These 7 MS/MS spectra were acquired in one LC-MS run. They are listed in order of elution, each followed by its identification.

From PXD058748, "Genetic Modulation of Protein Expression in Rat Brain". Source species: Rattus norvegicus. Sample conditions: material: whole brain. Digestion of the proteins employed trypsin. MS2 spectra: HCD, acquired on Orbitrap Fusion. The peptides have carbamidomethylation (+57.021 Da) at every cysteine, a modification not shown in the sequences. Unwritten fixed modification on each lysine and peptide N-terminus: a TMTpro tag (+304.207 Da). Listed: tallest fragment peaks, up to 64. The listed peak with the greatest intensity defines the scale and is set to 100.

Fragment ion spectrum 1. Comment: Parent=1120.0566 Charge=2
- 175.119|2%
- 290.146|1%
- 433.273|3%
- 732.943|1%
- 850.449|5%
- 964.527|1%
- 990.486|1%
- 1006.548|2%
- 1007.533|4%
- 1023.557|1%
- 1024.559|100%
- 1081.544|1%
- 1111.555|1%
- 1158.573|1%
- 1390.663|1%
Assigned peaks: 175.119 [y1]; 433.273 [b1]; 990.486 [y10]; 1081.544 [b9]; 1111.555 [parent-NH3^2]; 1158.573 [y12]
Peptide call: QGSSSVSGSPAPSTSGTSTPR
Confidence: very likely, 90%

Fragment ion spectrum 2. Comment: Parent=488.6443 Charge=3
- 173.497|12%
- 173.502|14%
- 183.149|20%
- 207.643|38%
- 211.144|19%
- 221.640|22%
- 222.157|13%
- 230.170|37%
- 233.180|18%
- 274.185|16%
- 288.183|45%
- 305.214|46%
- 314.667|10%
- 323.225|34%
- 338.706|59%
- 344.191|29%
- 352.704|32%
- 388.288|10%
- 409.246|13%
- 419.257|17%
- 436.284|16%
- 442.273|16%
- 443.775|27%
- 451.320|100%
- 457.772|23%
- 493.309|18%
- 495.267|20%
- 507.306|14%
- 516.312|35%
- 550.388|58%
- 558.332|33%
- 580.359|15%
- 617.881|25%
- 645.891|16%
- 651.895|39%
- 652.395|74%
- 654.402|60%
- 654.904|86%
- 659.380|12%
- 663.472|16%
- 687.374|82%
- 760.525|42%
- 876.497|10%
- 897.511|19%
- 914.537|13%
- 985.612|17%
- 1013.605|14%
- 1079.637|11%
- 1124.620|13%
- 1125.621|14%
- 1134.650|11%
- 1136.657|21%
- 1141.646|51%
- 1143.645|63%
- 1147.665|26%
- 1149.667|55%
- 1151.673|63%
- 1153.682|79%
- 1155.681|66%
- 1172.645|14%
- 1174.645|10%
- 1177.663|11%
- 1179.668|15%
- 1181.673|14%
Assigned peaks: 288.183 [b2^2]; 305.214 [intact tag]; 344.191 [b3-NH3^2]; 352.704 [b3^2]; 419.257 [b1]; 436.284 [y5-H2O^2]; 451.320 [y1]; 457.772 [b5^2]; 507.306 [b6^2]; 550.388 [y2]; 558.332 [b2-NH3]; 663.472 [y3]; 687.374 [b3-NH3]; 760.525 [y4]; 897.511 [b5-NH3]; 914.537 [b5]; 985.612 [a6]; 1013.605 [b6]
Peptide call: NREPLVK
Confidence: near certain, 99%

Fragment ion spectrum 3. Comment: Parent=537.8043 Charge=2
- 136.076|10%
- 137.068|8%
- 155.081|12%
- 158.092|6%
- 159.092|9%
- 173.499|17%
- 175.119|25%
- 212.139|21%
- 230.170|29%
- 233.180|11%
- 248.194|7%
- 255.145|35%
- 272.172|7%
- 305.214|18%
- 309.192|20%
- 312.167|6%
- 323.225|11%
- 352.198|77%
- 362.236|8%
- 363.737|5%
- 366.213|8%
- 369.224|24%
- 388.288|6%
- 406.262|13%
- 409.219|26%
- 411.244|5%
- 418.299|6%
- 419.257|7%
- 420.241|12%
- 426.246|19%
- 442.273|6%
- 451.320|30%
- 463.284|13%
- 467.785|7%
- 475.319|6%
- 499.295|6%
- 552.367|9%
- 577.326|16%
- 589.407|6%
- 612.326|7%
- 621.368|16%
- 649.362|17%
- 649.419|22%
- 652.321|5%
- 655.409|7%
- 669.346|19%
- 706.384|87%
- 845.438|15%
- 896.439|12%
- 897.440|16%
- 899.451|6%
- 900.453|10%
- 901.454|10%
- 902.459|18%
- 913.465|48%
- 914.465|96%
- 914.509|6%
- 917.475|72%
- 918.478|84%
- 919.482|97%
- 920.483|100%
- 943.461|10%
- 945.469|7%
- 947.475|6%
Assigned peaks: 158.092 [y1-NH3]; 159.092 [imm. W]; 175.119 [y1]; 255.145 [y2-NH3]; 272.172 [y2]; 305.214 [intact tag]; 352.198 [y3-NH3]; 369.224 [y3]; 406.262 [b1]; 409.219 [y4-NH3]; 426.246 [y4]; 463.284 [b2]; 612.326 [y5]; 621.368 [a3]; 649.362 [b3]; 652.321 [y6-NH3]; 669.346 [y6]; 706.384 [b4]
Peptide call: TGWGPPR
Confidence: near certain, 99%

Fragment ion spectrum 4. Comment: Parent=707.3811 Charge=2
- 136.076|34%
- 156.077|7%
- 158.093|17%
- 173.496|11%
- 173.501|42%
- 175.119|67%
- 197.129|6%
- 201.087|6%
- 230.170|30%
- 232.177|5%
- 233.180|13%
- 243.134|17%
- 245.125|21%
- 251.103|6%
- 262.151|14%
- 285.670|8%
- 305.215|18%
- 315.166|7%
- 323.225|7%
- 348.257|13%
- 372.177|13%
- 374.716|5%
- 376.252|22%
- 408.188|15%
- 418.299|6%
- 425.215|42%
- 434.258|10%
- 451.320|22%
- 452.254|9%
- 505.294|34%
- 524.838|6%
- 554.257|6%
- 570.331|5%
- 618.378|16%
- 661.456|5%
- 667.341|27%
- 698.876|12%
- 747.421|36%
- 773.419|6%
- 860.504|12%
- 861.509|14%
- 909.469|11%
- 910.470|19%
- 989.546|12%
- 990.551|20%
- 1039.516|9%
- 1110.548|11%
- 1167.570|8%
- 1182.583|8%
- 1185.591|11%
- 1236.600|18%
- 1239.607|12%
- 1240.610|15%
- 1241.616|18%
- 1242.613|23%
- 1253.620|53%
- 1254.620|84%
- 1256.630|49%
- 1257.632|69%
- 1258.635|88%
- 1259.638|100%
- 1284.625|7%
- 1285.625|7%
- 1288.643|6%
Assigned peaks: 136.076 [imm. Y]; 158.093 [y1-NH3]; 175.119 [y1]; 245.125 [y2-NH3]; 262.151 [y2]; 305.215 [intact tag]; 348.257 [a1]; 372.177 [int. EIE]; 376.252 [b1]; 408.188 [y3-NH3]; 425.215 [y3]; 505.294 [b2]; 554.257 [y4]; 618.378 [b3]; 667.341 [y5]; 747.421 [b4]; 860.504 [b5]; 909.469 [y7]; 989.546 [b6]
Peptide call: AEIELEYSR
Confidence: near certain, 99%

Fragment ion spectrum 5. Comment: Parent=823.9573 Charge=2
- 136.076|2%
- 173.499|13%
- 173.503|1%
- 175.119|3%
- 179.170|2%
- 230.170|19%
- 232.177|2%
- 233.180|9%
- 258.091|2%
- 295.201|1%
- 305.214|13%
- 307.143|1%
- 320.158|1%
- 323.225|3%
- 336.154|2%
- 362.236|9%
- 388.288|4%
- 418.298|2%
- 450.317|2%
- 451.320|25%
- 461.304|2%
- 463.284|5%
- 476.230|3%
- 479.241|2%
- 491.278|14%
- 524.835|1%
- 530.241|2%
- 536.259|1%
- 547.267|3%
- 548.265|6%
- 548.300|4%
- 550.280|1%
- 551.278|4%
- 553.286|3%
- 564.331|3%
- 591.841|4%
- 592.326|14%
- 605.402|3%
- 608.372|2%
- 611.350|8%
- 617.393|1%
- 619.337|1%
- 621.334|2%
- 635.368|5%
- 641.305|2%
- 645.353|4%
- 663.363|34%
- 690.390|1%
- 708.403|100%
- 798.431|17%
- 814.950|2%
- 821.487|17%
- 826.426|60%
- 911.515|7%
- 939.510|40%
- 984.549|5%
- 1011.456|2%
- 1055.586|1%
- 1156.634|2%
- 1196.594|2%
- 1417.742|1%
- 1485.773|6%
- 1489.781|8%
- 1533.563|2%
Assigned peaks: 136.076 [imm. Y]; 258.091 [int. PC]; 305.214 [intact tag]; 336.154 [int. TAY]; 362.236 [b1]; 451.320 [y1]; 463.284 [a2]; 491.278 [b2]; 564.331 [a3]; 592.326 [b3]; 611.350 [y2]; 635.368 [a4]; 645.353 [b4-H2O]; 663.363 [b4]; 690.390 [y3-H2O]; 708.403 [y3]; 798.431 [a5]; 814.950 [parent-H2O^2]; 821.487 [y4]; 826.426 [b5]; 911.515 [a6]; 939.510 [b6]; 984.549 [y5]; 1055.586 [y6]; 1156.634 [y7]; 1196.594 [b8]
Peptide call: GETAYLPCK
Confidence: near certain, 99%

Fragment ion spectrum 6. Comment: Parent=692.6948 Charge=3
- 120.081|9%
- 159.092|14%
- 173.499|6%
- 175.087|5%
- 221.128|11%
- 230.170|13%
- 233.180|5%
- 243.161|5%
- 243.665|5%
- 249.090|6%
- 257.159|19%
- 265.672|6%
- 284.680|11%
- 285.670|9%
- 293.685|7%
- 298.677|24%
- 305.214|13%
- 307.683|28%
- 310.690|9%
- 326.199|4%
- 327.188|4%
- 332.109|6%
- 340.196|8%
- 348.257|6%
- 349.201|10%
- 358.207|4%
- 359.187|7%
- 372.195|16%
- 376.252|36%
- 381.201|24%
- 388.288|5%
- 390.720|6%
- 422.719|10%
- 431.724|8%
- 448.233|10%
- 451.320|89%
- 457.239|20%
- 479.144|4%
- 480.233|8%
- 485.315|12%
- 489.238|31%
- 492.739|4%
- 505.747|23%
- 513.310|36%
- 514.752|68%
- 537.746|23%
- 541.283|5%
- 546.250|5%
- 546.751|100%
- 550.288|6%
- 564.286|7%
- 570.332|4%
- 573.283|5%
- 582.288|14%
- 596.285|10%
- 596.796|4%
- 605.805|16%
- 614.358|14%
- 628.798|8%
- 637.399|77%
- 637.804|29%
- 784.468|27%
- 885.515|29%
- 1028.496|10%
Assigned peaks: 120.081 [imm. F]; 159.092 [imm. W]; 249.090 [int. TM[+15.9949]]; 257.159 [b2^2]; 298.677 [b3-H2O^2]; 305.214 [intact tag]; 307.683 [b3^2]; 310.690 [y2-NH3^2]; 332.109 [int. TDD]; 348.257 [a1]; 372.195 [b4-H2O^2]; 376.252 [b1]; 381.201 [b4^2]; 422.719 [b5-H2O^2]; 431.724 [b5^2]; 451.320 [y1]; 479.144 [int. M[+15.9949]TDD]; 480.233 [b6-H2O^2]; 485.315 [a2]; 489.238 [b6^2]; 513.310 [b2]; 537.746 [b7-H2O^2]; 546.751 [b7^2]; 596.285 [b8^2]; 614.358 [b3]; 637.399 [y2]; 637.804 [b9-H2O^2]; 784.468 [y3]; 885.515 [y4]; 1028.496 [b7-CH4SO]
Peptide call: AHTM[+15.9949]TDDVTFWK
Confidence: near certain, 99%

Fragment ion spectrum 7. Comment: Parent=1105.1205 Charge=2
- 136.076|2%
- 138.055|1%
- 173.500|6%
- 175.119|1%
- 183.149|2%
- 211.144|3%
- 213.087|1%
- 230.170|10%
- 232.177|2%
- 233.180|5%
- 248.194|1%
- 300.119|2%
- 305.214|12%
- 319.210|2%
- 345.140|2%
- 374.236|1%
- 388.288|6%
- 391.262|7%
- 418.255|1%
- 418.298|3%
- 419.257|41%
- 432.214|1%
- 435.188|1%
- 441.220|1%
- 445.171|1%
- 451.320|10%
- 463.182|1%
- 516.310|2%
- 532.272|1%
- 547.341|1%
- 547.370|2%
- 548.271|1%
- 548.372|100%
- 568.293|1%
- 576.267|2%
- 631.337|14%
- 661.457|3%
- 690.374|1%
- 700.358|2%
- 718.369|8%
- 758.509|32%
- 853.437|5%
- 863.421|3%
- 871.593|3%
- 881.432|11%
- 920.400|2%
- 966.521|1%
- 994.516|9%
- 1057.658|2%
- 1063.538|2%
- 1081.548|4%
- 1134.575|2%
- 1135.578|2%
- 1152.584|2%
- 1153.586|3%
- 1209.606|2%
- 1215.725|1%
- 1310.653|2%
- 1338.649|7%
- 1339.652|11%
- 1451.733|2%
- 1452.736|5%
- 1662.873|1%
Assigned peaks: 136.076 [imm. Y]; 183.149 [int. IP-CO]; 211.144 [int. IP]; 213.087 [int. PD]; 300.119 [int. PDS]; 305.214 [intact tag]; 345.140 [int. SAGE]; 391.262 [a1]; 419.257 [b1]; 451.320 [y1]; 463.182 [int. PDSY]; 516.310 [b2]; 548.372 [y2]; 576.267 [int. PDSYL]; 631.337 [b3]; 661.457 [y3]; 690.374 [a4]; 700.358 [b4-H2O]; 718.369 [b4]; 758.509 [y4]; 853.437 [a5]; 863.421 [b5-H2O]; 871.593 [y5]; 881.432 [b5]; 966.521 [a6]; 994.516 [b6]; 1057.658 [y7]; 1063.538 [b7-H2O]; 1081.548 [b7]; 1134.575 [b8-H2O]; 1135.578 [b8-H2O+i]; 1152.584 [b8]; 1209.606 [b9]; 1215.725 [y9]; 1310.653 [a10]; 1338.649 [b10]; 1451.733 [b11]
Peptide call: NPDSYLSAGEIPLPK
Confidence: near certain, 99%